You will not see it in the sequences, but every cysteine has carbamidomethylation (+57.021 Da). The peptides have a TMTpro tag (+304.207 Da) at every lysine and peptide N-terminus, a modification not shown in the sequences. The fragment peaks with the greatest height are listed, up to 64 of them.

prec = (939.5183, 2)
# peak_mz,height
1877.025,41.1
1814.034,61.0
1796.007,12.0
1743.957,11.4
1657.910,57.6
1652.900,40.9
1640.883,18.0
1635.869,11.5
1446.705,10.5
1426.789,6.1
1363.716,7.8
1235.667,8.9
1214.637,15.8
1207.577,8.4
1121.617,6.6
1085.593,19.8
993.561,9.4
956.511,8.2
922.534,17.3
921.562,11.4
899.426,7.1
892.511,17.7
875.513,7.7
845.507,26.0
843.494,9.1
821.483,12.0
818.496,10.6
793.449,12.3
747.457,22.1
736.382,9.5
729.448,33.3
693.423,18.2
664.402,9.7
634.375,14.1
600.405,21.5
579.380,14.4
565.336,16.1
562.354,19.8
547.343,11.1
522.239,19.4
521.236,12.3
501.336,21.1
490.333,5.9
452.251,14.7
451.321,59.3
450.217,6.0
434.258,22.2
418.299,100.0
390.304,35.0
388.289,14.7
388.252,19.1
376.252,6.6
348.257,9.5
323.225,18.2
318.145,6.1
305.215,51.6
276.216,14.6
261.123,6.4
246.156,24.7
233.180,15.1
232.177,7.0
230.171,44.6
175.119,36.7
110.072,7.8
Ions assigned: 451.321 y1 +K, 579.380 y2 +Q, 693.423 y3 +N, 821.483 y4 +Q, 922.534 y5 +T, 1085.593 y6 +Y, 1214.637 y7 +E, 1426.789 y9 +LV, 452.251 b1 +M[+15.9949], 565.336 b2 +L, 664.402 b3 +V, 793.449 b4 +E, 956.511 b5 +Y, 562.354 y2-NH3, 501.336 b2-CH4SO, 600.405 b3-CH4SO, 729.448 b4-CH4SO, 892.511 b5-CH4SO, 993.561 b6-CH4SO, 1121.617 b7-CH4SO, 1235.667 b8-CH4SO, 1363.716 b9-CH4SO, 305.215 whole tag
Peptide: M[+15.9949]LVEYTQNQK [99%]
Mods: oxidation on M1
Chemical formula: C70[13C]14H138N16[15N]4O25S
Theoretical neutral mass: 1877.0214 Da
Intensity explained: 34%
Cleavages seen: 9 of 9
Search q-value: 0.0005
Source protein: Regulation of nuclear pre-mRNA domain-containing protein 1B (RPRD1B, Q9NQG5)
Protein positions: 257-266

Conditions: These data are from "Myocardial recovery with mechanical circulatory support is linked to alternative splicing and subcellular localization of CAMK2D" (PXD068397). The sample was sourced from Homo sapiens. The sample was digested using trypsin. Instrument used: Q Exactive HF-X. Peaks come from MaxQuant's processed lists, in which most multiply charged fragments are given as 1+.